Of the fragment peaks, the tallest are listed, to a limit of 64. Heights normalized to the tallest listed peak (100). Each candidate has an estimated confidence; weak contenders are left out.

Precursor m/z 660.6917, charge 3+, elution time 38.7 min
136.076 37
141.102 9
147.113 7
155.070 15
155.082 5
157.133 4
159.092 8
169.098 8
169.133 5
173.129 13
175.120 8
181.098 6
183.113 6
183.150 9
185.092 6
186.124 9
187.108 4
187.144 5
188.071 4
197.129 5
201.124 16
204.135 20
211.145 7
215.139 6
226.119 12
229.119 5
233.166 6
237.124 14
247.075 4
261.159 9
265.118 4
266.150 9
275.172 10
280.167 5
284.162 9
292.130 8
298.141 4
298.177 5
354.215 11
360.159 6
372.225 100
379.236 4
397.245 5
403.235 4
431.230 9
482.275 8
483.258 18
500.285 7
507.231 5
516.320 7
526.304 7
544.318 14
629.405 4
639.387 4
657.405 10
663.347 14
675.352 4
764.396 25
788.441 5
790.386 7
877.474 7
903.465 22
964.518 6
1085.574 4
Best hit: LPSVFLMDLSLTYQPAGK
Confidence: firm, 99%
PTMs: none
Chemical formula: C92H146N20O26S
Calculated mass: 1979.0438 Da
Backbone bonds with an ion: 16 of 17
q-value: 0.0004
Order taken from the database: L1-P2
Peak annotations:
136.076: Y immonium
141.102: int. PA-CO
147.113: y1
169.098: int. PA
173.129: int. LS-CO
183.113: int. LS-H2O
183.150: a2
185.092: int. PS
186.124: y2-H2O
187.108: y2-NH3
187.144: int. LT-CO
197.129: int. LT-H2O
201.124: int. LS
204.135: y2
211.145: b2
215.139: int. LT
226.119: int. QP
229.119: int. DL
233.166: int. FL-CO
237.124: int. TY-CO
247.075: int. MD
261.159: int. FL
265.118: int. TY
266.150: int. PSV-H2O
275.172: y3
280.167: b3-H2O
284.162: int. PSV
292.130: int. YQ
298.177: b3
354.215: y4-H2O
360.159: int. LMD
372.225: y4
379.236: b4-H2O
397.245: b4
431.230: int. PSVF
483.258: y5-NH3
500.285: y5
507.231: int. FLMD
516.320: a5
526.304: b5-H2O
544.318: b5
629.405: a6
639.387: b6-H2O
657.405: b6
663.347: y6
675.352: int. PSVFLM
764.396: y7
788.441: b7
877.474: y8
903.465: b8
964.518: y9
1085.574: b10-H2O

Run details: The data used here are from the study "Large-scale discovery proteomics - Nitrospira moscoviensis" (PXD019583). organism=Nitrospira moscoviensis. Experimental condition: strain: M-1; genome: NZ_CP011801.1; material: cells; medium: NOB mineral salts medium with nitrite; setting: membrane bioreactor, steady state; extract: membrane protein fraction (DDM solubilised). Digestion enzyme: trypsin. Mass spectrometer used: Q Exactive.